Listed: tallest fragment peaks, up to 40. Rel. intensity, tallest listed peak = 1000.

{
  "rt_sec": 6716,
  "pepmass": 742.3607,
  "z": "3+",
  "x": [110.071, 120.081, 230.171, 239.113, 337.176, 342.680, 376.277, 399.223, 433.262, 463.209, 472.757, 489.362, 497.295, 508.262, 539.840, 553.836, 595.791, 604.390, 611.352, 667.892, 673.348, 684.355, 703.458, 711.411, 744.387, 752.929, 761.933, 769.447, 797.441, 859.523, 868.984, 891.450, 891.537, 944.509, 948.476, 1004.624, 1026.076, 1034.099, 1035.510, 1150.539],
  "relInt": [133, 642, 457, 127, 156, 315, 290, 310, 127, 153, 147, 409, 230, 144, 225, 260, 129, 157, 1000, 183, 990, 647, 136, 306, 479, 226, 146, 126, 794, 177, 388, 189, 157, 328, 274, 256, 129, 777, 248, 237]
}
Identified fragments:
463.209	y3
673.348	y5
337.176	y5++
744.387	y6
891.450	y7
948.476	y8
1035.510	y9
1150.539	y10
684.355	b4
342.680	b4++
797.441	b5
399.223	b5++
944.509	b6
472.757	b6++
595.791	b8++
769.447	a5
110.071	Imm-H
120.081	Imm-F
230.171	cleaved tag
Suggested sequence: [TMT6plex]-HSTELFMDSGFAPLC[Carbamidomethyl]QR 0.99
PTMs: a TMT 6/10/11-plex tag on the N-terminus and carbamidomethylation on C15
Molecular formula: C94[13C]4H150N25[15N]O29S2
Monoisotopic mass: 2224.0608 Da
Backbone bonds with an ion: 10 of 16
Source protein: acetyl-CoA carboxylase (ACACB, A0ABI8AE72)
Protein's organism: Felis catus
Neutral mass: 2224.060 Da

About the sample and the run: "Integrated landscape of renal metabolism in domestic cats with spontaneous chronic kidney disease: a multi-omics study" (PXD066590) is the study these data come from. Sample from Felis catus. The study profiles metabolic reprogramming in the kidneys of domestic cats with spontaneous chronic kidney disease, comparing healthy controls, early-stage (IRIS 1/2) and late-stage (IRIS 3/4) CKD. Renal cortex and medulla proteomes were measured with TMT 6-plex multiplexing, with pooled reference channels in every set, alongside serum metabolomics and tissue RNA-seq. Sample details: material: kidney medulla. Proteins were subjected to digestion with trypsin. The peptides were measured on Orbitrap Fusion Lumos.